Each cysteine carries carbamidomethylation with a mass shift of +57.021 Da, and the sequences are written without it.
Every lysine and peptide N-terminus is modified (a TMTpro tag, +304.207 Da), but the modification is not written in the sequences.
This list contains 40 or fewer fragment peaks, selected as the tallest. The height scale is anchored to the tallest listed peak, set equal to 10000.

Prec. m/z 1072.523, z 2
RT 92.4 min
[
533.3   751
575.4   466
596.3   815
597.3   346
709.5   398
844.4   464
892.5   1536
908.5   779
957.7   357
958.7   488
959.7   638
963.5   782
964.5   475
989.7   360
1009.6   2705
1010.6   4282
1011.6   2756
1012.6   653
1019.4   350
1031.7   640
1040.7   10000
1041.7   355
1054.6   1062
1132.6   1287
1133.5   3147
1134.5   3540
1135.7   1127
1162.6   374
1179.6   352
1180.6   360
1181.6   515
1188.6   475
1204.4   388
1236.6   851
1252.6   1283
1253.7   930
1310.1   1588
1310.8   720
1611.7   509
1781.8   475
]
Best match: LDLMDAGTDAM(ox)DVLMGR
Probability correct: 90%
Next best: none in contention
PTMs: oxidation on M11
Chemical formula: C82[13C]7H151N21[15N]2O31S3
Explained intensity: 19%
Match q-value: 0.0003
Protein match: Dynamin-1-like protein (DNM1L, O00429)
Location: 217-233
Stretches of unproven order: L1-D2, L3-D5, G7-D9, A10-D12, V13-L14, M15-R17
Assigned peaks: 533.3 is b2 | 575.4 is y5 | 892.5 is b5 | 908.5 is y8 | 963.5 is b6 | 964.5 is b6+i | 1181.6 is y11 | 1236.6 is b9 | 1252.6 is y12 | 1253.7 is y12+i | 1611.7 is y15 | 1781.8 is b14

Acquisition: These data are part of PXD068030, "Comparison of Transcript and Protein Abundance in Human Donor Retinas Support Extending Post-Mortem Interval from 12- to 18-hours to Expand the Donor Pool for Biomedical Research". The sample is from Homo sapiens. Experimental condition: material: retina (macular punch inferior to fovea); mixed in multiplex: post-mortem interval 12 h and 18 h, 7 donors; fraction: high pH fraction 23% acetonitrile. Digestion of the proteins employed trypsin. Recorded with CID fragmentation (instrument: Orbitrap Eclipse). Fragment tolerance: 0.5 m/z.